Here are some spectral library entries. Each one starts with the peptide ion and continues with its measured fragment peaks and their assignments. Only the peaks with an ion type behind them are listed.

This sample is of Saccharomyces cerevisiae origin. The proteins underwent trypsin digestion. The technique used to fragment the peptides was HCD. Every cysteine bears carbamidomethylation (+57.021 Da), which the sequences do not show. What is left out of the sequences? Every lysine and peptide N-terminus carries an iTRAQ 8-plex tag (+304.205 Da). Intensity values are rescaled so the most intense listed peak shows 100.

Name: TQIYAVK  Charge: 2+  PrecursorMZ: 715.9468
136.076 7 immonium Y
305.214 36 tag ion
348.191 4 IYA internal
378.267 13 a1
405.213 4 QIY internal
406.262 55 b1
451.320 65 y1
506.325 18 a2
516.310 17 b2-H2O
534.321 100 b2
550.388 32 y2
619.409 36 a3
621.425 30 y3
647.404 66 b3
782.473 15 a4
784.488 29 y4
810.468 57 b4
853.508 5 a5
881.504 48 b5
897.572 8 y5
952.576 5 a6
980.572 14 b6
Match probability: 0.99